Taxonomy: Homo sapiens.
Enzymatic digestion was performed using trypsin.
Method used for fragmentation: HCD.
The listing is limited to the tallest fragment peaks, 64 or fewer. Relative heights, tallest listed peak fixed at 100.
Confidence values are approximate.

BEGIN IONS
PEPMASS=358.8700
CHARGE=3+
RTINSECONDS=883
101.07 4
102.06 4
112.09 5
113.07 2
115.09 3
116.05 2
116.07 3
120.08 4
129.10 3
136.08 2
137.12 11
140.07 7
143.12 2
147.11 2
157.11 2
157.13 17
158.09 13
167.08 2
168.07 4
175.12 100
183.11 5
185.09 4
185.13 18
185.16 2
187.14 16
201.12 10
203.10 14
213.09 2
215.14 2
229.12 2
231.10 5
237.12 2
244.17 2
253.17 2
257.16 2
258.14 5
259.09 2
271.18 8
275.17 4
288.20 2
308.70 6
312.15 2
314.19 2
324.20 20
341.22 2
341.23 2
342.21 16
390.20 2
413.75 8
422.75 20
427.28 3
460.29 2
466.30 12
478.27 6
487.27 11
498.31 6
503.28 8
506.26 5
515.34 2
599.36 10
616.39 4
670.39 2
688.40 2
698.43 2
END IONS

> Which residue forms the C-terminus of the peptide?
Arginine (R)

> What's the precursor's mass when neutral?
1073.588 Da [(m/z − 1.00728) × 3].

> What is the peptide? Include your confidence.
TEEVTALRR (0.90)

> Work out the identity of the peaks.
mz,ion
102.06,Imm-E
112.09,Imm-R-NH3
157.11,y1-H2O
157.13,int. AL-CO
158.09,y1-NH3
175.12,y1
183.11,int. VT-H2O
185.13,int. AL
201.12,int. VT
203.10,a2
213.09,b2-H2O
229.12,int. EV
231.10,b2
259.09,int. EE
308.70,y5(2+)
314.19,y2-NH3
341.23,int. ALR
413.75,y7-H2O(2+)
422.75,y7(2+)
427.28,y3-NH3
478.27,y8-H2O(2+)
487.27,y8(2+)
498.31,y4-NH3
515.34,y4
599.36,y5-NH3
616.39,y5
698.43,y6-NH3

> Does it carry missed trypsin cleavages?
Yes, 1; the enzyme did not cut after R8.

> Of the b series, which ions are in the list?
b2.

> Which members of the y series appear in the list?
y1, y4, y5, y7 and y8.

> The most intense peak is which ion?
mz=175.12; ion=y1; description=the last residue (R), charge 1+